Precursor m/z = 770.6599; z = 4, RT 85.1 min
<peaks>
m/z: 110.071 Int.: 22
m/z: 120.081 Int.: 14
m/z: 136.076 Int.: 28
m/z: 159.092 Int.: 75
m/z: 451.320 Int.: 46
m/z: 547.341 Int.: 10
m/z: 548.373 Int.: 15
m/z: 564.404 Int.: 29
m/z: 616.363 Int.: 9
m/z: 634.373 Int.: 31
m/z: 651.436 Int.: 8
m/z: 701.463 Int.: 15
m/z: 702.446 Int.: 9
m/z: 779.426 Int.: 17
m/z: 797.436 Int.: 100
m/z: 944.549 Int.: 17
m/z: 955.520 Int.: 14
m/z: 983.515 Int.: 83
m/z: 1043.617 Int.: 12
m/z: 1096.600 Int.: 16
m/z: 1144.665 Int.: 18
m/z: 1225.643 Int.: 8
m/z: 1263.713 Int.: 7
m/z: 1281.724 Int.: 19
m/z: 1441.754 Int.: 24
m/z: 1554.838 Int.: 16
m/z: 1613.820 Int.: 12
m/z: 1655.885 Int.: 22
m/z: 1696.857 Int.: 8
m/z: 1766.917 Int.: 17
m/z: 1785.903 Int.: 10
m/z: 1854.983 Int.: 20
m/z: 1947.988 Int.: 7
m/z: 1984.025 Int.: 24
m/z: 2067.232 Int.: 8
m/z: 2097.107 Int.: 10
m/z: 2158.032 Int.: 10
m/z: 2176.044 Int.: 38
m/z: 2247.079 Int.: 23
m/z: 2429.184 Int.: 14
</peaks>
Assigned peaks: y_1 451.320, y_2 564.404, y_3 701.463, y_5 944.549, y_6 1043.617, y_7 1144.665, y_8 1281.724, y_9 1441.754, y_10 1554.838, y_11 1655.885, y_13 1854.983, y_14 1984.025, y_15 2097.107, b_2 547.341, b_3 634.373, b_4 797.436, b_5 983.515, b_6 1096.600, b_7 1225.643, y_8-H2O 1263.713, y_12-NH3 1766.917, b_3-H2O 616.363, b_4-H2O 779.426, a_5 955.520, immonium H 110.071, immonium Y 136.076, immonium W 159.092
Candidate peptides: {"[TMTpro]-LESYWIEAQTLC[Carbamidomethyl]HTVNEHLK[TMTpro]": "99%"}
Calculated monoisotopic mass: 3078.6094 Da
Backbone bonds with an ion: 16 of 19
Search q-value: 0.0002
From protein: Neurabin-1 (Ppp1r9a, O35867)
Protein positions: 733-752
Observed mass: 3078.610 Da

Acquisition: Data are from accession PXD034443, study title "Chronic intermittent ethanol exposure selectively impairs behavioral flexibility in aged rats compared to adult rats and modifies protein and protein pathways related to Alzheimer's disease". Species sampled: Rattus norvegicus. Sample conditions: material: hippocampus; time: aged (70 weeks old at start); tmt mix: ethanol gavage and water gavage rats; fraction: 17. The peptides come from proteins digested with trypsin. Instrument for these spectra: Q Exactive HF.